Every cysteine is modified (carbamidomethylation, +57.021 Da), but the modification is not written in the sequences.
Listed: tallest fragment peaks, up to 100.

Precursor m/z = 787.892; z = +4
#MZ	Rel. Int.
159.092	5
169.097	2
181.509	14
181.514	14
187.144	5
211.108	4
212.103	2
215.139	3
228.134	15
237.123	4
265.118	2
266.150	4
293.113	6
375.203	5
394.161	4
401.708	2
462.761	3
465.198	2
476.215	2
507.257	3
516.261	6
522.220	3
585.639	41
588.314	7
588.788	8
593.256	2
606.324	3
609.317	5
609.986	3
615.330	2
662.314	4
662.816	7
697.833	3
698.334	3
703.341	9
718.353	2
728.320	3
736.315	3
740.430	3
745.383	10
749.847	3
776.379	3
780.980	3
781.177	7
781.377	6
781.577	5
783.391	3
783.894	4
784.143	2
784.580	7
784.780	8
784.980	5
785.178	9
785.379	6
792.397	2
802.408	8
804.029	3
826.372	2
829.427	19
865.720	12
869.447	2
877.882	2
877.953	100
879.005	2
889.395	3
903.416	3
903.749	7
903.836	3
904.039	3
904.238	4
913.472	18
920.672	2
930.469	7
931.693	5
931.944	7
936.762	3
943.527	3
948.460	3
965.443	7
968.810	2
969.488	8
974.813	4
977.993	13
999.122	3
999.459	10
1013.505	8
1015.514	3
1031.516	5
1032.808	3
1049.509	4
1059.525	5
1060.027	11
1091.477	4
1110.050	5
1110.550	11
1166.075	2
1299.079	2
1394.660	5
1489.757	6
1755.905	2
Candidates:
- VQFGGVDVQTYEAPPAPMEEHSHLLLQR: 90%
Mods: none
Theoretical neutral mass: 3147.5448 Da
Explained intensity: 57%
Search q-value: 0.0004
Measured neutral mass: 3147.539 Da
Residues whose order the peaks leave open: V1-Q2, G4-V6, P15-A16, P17-R28
Marked peaks: 169.097 = AP internal, 211.108 = b2-NH3, 228.134 = b2, 237.123 = TY-CO internal, 265.118 = TY internal, 266.150 = APP internal, 293.113 = YE internal, 375.203 = b3, 394.161 = TYE internal, 465.198 = TYEA internal, 522.220 = QTYE internal, 585.639 = y15^3, 588.314 = b6, 609.317 = y16^3, 703.341 = b7, 745.383 = y12^2, 783.391 = precursor-H2O^4, 785.379 = b8-NH3, 802.408 = b8, 829.427 = y14^2, 869.447 = y15-NH3^2, 877.953 = y15^2, 913.472 = y16^2, 930.469 = b9, 969.488 = y17-NH3^2, 977.993 = y17^2, 1013.505 = b10-H2O, 1031.516 = b10, 1059.525 = y18^2, 1060.027 = y18^2 M+1, 1110.050 = y19^2, 1110.550 = y19^2 M+1, 1394.660 = b13, 1489.757 = y12

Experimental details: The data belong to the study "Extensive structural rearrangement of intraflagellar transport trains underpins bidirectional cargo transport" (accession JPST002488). The sample derives from Chlamydomonas reinhardtii. The study determines the structure of retrograde intraflagellar transport trains in Chlamydomonas cilia using cryo-electron tomography and in situ cross-linking mass spectrometry. Cilia from a temperature-sensitive dynein-2 mutant, shifted to the restrictive temperature to enrich retrograde trains, were cross-linked with DSSO during deciliation. Size-exclusion fractions of the digest were analysed by LC-MS in two independent preparations. Recorded for this sample: strain: CC-4422 (dhc1b-3, mt+); genotype: dhc1b-3 temperature-sensitive dynein-2 heavy chain mutant; material: cilia; treatment: 34 °C for 10 hours, in situ DSSO cross-linking; medium: Tris-acetate-phosphate (TAP); extract: DSSO cross-linked peptides, size exclusion chromatography fraction; fraction: SEC A4. Protease for the digest: trypsin. Acquisition was done on Orbitrap Eclipse.